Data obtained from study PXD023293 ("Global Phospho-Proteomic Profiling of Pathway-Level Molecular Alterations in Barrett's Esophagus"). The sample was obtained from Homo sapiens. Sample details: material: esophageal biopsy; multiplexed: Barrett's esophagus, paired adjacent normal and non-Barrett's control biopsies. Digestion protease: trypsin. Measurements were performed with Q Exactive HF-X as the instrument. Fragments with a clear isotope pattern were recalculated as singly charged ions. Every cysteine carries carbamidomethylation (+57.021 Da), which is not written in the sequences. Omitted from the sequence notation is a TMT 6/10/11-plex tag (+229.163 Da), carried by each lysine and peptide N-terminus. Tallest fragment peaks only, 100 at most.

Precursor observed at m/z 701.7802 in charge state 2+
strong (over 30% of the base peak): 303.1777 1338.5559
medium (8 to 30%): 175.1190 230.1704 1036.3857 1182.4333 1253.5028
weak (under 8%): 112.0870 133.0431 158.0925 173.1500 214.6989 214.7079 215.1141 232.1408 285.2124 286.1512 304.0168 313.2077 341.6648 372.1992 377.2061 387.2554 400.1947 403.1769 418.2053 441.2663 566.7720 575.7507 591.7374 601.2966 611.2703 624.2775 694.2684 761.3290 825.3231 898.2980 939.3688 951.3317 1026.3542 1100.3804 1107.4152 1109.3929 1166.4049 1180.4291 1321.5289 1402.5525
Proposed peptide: M(ox)QCCCDAGR (99%)
Backbone bonds with an ion: 7 of 8
Protein match: Fibrillin-1 (FBN1, P35555)
Residues: 356-364
Protein's organism: Homo sapiens
Observed mass: 1401.546 Da
Peak identities:
mz,ion
303.18,y3
1036.39,b6-CH4SO
230.17,whole tag
175.12,y1
1402.55,p
158.09,y1-NH3
215.11,y2-NH3
441.27,b2-CH4SO
601.30,b3-CH4SO
1026.35,y8
232.14,y2
418.21,y4
286.15,y3-NH3
377.21,b1
133.04,immonium C(cam)
761.33,b4-CH4SO
898.30,y7
400.19,y4-H2O
1107.42,b7-CH4SO
1100.38,b6
112.09,immonium R-NH3
825.32,b4